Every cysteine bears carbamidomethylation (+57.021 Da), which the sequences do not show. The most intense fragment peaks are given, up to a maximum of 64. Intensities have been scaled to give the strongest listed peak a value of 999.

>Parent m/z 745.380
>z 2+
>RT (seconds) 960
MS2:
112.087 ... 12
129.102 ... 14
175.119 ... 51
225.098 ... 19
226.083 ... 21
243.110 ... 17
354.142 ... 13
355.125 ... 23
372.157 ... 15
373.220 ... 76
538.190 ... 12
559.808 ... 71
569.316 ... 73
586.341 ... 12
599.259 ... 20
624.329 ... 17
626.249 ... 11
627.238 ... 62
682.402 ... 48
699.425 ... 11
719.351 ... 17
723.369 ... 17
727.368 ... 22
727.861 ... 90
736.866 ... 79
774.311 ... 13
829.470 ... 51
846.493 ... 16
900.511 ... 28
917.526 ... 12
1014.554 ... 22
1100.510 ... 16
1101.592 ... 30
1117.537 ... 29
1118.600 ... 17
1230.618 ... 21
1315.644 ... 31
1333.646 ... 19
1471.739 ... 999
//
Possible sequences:
1) QNESNAFIGRPTR (confidence 99%)
Modified residues: none | Chemical formula: C62H100N22O21 | Calculated mass: 1488.7433 Da | Intensity explained: 43% | Bond coverage: 8 of 12 | Protein: CUE domain-containing protein (SMACR_06723, A0A8S8ZTC6) | Location: 262-274 | Taxon: Sordaria macrospora | Order taken from the database: Q1-N2, S4-N5, G9-R10, P11-T12
Fragment matches: Imm-R-NH3 (112.09) | y1 (175.12) | b2-H2O (225.10) | b2-NH3 (226.08) | b2 (243.11) | b3-H2O (354.14) | b3-NH3 (355.13) | b3 (372.16) | y3 (373.22) | y10^2 (559.81) | y5-NH3 (569.32) | y5 (586.34) | y11^2 (624.33) | b6-H2O (626.25) | b6-NH3 (627.24) | y6-NH3 (682.40) | y6 (699.43) | prec-NH3^2 (736.87) | b7-NH3 (774.31) | y7-NH3 (829.47) | y7 (846.49) | y8-NH3 (900.51) | y8 (917.53) | y9-NH3 (1014.55) | b10-NH3 (1100.51) | y10-NH3 (1101.59) | b10 (1117.54) | y10 (1118.60) | y11-NH3 (1230.62) | b12 (1315.64)

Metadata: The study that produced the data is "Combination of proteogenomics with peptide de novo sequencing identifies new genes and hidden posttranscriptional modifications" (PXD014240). Organism: Sordaria macrospora. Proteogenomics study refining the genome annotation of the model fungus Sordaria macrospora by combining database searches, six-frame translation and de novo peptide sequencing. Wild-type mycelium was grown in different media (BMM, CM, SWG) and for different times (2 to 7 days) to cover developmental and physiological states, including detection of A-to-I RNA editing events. Recorded for this sample: strain: R19027 (wild type); genotype: wild type; genome: PRJNA391581; material: mycelium; time: 7 days; medium: BMM liquid medium; method: trypsin digestion, pH 8. The enzyme used for digestion was trypsin.